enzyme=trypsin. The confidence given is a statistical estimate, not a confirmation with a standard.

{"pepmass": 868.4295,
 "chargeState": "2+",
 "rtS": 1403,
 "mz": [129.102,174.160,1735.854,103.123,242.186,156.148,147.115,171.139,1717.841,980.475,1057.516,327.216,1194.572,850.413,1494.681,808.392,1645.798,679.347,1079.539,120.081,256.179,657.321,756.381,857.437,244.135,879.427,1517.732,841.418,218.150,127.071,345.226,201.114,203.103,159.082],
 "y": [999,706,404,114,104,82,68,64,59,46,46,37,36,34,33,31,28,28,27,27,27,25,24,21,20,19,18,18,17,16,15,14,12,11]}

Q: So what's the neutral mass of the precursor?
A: 1734.844 Da, obtained as 2 × (m/z − 1.00728).

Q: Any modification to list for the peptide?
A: The answer is no.

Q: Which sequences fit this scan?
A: KLNGEDVTAEFEANAK
Confidence: 0.99

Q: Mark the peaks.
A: immonium F (120.08); y1-H2O (129.10); y1 (147.12); y2 (218.15); b2 (242.19); b6 (657.32); y6 (679.35); b7 (756.38); y7 (808.39); b8 (857.44); y8 (879.43); y9 (980.48); b10 (1057.52); y10 (1079.54); y11 (1194.57); y14 (1494.68); precursor (1735.85)

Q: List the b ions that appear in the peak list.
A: b2, b6, b7, b8 and b10.

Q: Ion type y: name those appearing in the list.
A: y1, y2, y6, y7, y8, y9, y10, y11 and y14.

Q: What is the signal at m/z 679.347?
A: The peak at m/z 679.347 comes from y6, that is, the last 6 residues (FEANAK), charge 1+.

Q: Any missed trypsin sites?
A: Missed sites: 1, after K1.